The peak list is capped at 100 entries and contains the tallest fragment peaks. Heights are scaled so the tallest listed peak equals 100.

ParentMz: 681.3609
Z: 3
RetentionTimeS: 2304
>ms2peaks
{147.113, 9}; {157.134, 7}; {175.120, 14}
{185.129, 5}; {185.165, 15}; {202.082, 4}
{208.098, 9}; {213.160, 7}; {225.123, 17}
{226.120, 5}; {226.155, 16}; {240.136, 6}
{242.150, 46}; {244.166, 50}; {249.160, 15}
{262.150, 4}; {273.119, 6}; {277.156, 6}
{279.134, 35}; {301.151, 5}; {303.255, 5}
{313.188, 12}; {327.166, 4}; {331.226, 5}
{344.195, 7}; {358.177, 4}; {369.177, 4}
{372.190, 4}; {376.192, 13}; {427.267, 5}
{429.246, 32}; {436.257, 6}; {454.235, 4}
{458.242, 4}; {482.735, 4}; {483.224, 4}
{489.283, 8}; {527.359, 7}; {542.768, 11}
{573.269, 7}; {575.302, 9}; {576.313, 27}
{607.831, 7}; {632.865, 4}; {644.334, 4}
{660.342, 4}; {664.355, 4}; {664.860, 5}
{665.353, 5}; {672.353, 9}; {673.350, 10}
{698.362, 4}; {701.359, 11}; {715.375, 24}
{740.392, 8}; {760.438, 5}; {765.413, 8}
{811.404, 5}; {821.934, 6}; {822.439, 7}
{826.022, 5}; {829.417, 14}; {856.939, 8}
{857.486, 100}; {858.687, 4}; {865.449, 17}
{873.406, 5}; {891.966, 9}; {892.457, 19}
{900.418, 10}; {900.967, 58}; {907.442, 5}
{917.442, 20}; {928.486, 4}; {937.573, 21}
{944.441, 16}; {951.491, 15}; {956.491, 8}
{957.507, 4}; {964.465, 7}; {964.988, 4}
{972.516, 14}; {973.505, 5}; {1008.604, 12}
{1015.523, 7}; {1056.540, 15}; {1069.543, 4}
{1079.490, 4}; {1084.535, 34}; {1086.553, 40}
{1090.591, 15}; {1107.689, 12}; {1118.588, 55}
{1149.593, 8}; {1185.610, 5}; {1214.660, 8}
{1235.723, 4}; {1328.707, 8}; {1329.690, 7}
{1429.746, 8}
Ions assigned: {"175.120": "y1", "202.082": "SN internal", "225.123": "b2-NH3", "242.150": "b2", "262.150": "y2", "273.119": "ASN internal", "301.151": "SNV internal", "313.188": "b3", "344.195": "TNK internal", "358.177": "KND internal", "372.190": "ASNV internal", "376.192": "y3", "429.246": "y7^2", "489.283": "y4", "576.313": "y5", "607.831": "y10^2", "664.860": "y11^2", "715.375": "y12^2", "760.438": "y6", "811.404": "b8-NH3", "821.934": "y14^2", "822.439": "y14^2 13C", "856.939": "y15-NH3^2", "857.486": "y7", "865.449": "y15^2", "891.966": "y16-H2O^2", "892.457": "y16-NH3^2", "900.967": "y16^2", "956.491": "y17-NH3^2", "964.988": "y17^2", "972.516": "y8", "1069.543": "y9-NH3", "1086.553": "y9", "1214.660": "y10", "1328.707": "y11", "1429.746": "y12"}
Proposed sequence: LQASNVTNKNDPK(prop)SINSR, probability 90%
PTMs: propionylation on K13
Formula: C84H144N28O31
Theoretical neutral mass: 2041.0552 Da
Error: +2.8 ppm
Bonds covered: 16 of 17
From protein: RNA-binding protein Raly (RALY, Q9UKM9)
Order not fixed by the main ion series: N5-V6

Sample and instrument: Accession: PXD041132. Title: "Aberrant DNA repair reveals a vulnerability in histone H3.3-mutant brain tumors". The sample is from Homo sapiens. Digestion protease: trypsin. The peptide ions were fragmented by HCD; the mass spectrometer was Q Exactive HF.